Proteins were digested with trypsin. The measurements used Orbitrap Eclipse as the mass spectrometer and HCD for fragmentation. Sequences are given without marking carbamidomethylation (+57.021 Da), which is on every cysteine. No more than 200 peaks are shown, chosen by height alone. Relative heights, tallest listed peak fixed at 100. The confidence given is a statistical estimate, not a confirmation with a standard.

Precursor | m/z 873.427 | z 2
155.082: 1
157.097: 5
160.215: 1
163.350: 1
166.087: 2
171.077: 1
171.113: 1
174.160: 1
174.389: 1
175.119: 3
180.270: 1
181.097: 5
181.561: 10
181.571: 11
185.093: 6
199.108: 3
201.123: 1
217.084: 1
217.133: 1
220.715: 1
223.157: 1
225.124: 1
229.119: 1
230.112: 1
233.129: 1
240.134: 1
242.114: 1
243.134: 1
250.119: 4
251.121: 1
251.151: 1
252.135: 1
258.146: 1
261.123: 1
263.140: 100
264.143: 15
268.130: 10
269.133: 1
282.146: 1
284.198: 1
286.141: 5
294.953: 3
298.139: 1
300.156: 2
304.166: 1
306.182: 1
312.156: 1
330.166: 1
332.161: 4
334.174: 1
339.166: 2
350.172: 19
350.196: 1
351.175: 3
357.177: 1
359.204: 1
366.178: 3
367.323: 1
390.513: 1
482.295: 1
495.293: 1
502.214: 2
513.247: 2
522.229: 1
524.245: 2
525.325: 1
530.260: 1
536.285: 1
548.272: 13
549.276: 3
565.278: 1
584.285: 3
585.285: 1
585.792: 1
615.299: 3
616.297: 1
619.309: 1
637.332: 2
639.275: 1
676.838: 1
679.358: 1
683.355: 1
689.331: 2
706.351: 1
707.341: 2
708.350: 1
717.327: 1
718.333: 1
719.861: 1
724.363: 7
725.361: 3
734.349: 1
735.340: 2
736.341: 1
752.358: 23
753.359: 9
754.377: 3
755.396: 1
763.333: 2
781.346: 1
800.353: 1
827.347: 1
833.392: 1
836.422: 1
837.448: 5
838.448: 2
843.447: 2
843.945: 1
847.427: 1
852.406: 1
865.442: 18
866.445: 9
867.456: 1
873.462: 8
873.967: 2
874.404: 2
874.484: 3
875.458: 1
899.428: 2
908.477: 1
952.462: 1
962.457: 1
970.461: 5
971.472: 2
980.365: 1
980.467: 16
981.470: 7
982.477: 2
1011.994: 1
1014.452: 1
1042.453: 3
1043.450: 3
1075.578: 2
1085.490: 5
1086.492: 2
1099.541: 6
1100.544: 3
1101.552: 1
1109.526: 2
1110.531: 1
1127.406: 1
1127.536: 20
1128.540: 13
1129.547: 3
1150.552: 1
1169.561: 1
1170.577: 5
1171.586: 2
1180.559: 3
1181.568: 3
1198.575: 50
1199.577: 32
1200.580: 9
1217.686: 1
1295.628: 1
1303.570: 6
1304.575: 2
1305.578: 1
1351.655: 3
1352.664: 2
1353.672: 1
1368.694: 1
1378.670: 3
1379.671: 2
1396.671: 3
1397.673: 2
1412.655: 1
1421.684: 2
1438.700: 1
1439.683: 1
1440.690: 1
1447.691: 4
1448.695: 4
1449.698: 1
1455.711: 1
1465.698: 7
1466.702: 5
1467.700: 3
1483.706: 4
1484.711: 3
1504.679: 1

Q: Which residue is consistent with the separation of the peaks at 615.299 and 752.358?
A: For a gap of 137.059, the match is histidine (H), with residue mass 137.059.

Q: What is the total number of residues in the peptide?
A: It has 15 residues.

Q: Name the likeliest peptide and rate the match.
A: LDSEK(ac)HIDFAPTSPF
How sure: 99%

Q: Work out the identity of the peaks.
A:
166.087	y1
263.140	y2
350.172	y3
548.272	y5
619.309	y6
229.119	b2
615.299	b5
752.358	b6
865.442	b7
980.467	b8
1127.536	b9
1198.575	b10
1295.628	b11
1396.671	b12
1483.706	b13
332.161	y3-H2O
530.260	y5-H2O
707.341	y12-NH3^2
298.139	b3-H2O
734.349	b6-H2O
847.427	b7-H2O
962.457	b8-H2O
1109.526	b9-H2O
1180.559	b10-H2O
1378.670	b12-H2O
1465.698	b13-H2O
201.123	a2
724.363	a6
837.448	a7
1099.541	a9
1170.577	a10
1455.711	a13
157.097	int(SP-CO)
171.113	int(PT-CO)
181.097	int(PT-H2O)
185.093	int(SP)
199.108	int(PT)
217.084	int(SE)
223.157	int(HI-CO)
251.151	int(HI)
268.130	int(PTS-H2O)
282.146	int(EK(ac)-H2O)
286.141	int(PTS)
300.156	int(EK(ac))
357.177	int(APTS)
366.178	int(HID)
502.214	int(DSEK(ac))
513.247	int(HIDF)
524.245	int(SEK(ac)H)
536.285	int(K(ac)HID)
264.143	y2 13C
269.133	int(PTS-H2O) 13C
351.175	y3 13C
549.276	y5 13C
616.297	b5 13C
725.361	a6 13C
753.359	b6 13C
838.448	a7 13C
866.445	b7 13C
981.470	b8 13C
982.477	b8 13C2
1100.544	a9 13C
1101.552	a9 13C2
1110.531	b9-H2O 13C
1128.540	b9 13C
1129.547	b9 13C2
1171.586	a10 13C
1181.568	b10-H2O 13C
1199.577	b10 13C
1200.580	b10 13C2
1379.671	b12-H2O 13C
1397.673	b12 13C
1466.702	b13-H2O 13C
1467.700	b13-H2O 13C2
1484.711	b13 13C

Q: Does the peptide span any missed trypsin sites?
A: None present.

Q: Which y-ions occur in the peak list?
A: y1, y2, y3, y5 and y6.

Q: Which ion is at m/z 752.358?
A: mz=752.358; ion=b6; description=the first 6 residues (LDSEKH), charge 1+